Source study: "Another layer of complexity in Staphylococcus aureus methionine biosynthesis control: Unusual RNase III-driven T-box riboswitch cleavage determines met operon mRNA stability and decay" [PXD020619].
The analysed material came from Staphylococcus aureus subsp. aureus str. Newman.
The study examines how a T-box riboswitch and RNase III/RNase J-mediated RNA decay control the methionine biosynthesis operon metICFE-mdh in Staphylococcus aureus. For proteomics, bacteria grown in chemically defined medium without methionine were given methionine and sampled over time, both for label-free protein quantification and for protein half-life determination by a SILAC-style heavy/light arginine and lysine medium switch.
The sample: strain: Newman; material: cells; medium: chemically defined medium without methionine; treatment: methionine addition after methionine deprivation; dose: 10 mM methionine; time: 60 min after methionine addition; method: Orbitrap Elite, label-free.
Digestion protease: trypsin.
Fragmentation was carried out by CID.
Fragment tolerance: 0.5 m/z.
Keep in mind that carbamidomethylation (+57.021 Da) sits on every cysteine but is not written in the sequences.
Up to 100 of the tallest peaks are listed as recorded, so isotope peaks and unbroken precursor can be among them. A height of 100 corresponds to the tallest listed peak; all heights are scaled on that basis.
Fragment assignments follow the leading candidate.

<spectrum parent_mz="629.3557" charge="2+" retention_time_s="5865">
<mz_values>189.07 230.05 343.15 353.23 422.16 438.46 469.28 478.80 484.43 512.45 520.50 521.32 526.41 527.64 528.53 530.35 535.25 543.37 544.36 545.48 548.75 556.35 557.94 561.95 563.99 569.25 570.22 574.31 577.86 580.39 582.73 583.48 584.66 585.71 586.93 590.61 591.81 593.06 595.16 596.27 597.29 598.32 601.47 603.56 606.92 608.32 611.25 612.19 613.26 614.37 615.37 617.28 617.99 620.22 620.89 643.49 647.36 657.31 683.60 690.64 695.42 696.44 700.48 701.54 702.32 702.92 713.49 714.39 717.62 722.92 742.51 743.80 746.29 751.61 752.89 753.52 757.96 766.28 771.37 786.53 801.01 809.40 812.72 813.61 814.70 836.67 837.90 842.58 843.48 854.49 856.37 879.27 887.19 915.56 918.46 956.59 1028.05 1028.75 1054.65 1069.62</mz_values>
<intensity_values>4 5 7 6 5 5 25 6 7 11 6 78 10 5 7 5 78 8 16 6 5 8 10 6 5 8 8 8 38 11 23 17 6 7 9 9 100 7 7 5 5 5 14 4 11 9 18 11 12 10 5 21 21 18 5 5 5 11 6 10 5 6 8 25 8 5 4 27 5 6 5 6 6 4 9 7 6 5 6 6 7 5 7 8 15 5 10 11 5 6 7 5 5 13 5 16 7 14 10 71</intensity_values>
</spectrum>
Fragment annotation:
189.07 y2
230.05 b2
343.15 b3
526.41 y5-H2O or b9-H2O++
535.25 b9++
544.36 y5
545.48 y5 isotope
591.81 b10++
657.31 y6
696.44 b6-H2O
714.39 b6
786.53 y7
842.58 b7
843.48 b7 isotope
915.56 y8
956.59 b8
1028.75 y9
1069.62 b9
Matches:
#1 TQIEELKNILG | near certain
Chemical formula: C55H96N14O19
Precursor mass error: -0.6 ppm
Intensity explained: 34%
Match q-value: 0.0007
From protein: thioredoxin-dependent peroxiredoxin (NWMN_1755, A0A0H3K9A6)
Taxon: Staphylococcus aureus
Observed mass: 1256.697 Da
Order taken from the database: T1-Q2